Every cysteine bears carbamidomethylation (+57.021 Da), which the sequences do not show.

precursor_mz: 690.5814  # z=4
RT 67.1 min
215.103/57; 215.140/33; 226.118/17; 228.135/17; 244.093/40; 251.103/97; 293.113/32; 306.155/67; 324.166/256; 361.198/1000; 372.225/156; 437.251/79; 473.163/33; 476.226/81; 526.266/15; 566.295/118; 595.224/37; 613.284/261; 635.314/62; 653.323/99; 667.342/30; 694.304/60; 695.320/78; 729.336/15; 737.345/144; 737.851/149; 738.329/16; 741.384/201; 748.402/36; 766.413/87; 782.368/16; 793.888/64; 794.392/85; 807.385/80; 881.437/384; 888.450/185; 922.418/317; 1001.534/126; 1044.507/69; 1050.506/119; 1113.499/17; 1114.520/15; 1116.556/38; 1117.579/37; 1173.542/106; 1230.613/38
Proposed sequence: VSHIESLDYEINENDLFKHDWR
Reliability: 99%
PTMs: none | Formula: C123H179N33O40 | Mass error: -0.8 ppm | Bond coverage: 17 of 21 | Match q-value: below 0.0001 | Observed mass: 2758.296 Da | Order taken from the database: V1-H3, N12-E13, W21-R22
Fragment ions: 361.198 (y(2)) | 881.437 (b(8)) | 613.284 (y(4)) | 324.166 (b(3)) | 741.384 (y(5)) | 888.450 (y(6)) | 737.851 (y(11) 2+ M+1) | 737.345 (y(11) 2+) | 1001.534 (y(7)) | 566.295 (b(5)) | 1173.542 (b(10)) | 653.323 (b(6)) | 766.413 (b(7)) | 794.392 (y(12) 2+ M+1) | 476.226 (y(3)) | 437.251 (b(4)) | 1044.507 (b(9)) | 306.155 (b(3)-H2O) | 793.888 (y(12) 2+) | 635.314 (b(6)-H2O) | 244.093 (internal NE) | 1116.556 (y(8)) | 1230.613 (y(9)) | 748.402 (b(7)-H2O) | 473.163 (internal NEND) | 293.113 (internal YE) | 228.135 (internal IN)

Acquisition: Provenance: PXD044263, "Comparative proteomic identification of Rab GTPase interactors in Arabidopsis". The sample was prepared from Arabidopsis thaliana. Sample details: strain: Col-0; material: roots; treatment: naphthyl acetic acid; dose: 5 µM; time: 3 days after treatment (17 days growth); medium: 0.3x Murashige and Skoog, 1% sucrose, liquid; extract: anti-GFP co-immunoprecipitation of crosslinked microsomes. Protein cleavage by trypsin. Instrument for these spectra: Q Exactive.